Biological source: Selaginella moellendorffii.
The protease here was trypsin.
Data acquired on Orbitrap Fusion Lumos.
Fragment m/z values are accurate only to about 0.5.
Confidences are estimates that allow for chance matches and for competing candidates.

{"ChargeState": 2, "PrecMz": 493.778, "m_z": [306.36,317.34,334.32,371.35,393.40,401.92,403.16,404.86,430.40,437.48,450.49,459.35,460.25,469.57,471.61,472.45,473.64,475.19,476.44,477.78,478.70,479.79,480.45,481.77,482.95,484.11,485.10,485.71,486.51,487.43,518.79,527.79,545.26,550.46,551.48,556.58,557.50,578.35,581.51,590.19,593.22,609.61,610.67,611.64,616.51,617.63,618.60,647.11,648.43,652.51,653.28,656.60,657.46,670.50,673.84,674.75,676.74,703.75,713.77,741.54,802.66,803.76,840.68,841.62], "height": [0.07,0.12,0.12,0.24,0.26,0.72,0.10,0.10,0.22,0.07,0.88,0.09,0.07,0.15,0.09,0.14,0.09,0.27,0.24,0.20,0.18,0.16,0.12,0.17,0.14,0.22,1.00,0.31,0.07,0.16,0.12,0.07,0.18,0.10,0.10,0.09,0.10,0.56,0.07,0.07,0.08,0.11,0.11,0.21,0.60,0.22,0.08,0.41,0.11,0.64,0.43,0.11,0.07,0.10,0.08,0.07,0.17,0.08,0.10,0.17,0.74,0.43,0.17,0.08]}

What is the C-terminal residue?
Residue: lysine (K).

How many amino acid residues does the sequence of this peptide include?
8 residues in total.

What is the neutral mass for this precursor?
Subtract 1.00728 from the m/z and multiply the result by 2: 985.541 Da.

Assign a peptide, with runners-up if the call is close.
#1 SPWWLAVK (confident)

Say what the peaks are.
317.34: y3
430.40: y4
616.51: y5
802.66: y6
401.92: y6++
450.49: y7++
371.35: b3
670.50: b5
741.54: b6
840.68: b7
652.51: b5-H2O
485.10: p-H2O++
617.63: y5 iso1
803.76: y6 iso1
841.62: b7 iso1

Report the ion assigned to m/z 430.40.
mz=430.40; ion=y4; description=the last 4 residues (LAVK), charge 1+

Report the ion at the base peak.
That peak, m/z 485.10, is p-H2O++: the whole peptide after loss of water.

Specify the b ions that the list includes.
b3, b5, b6 and b7.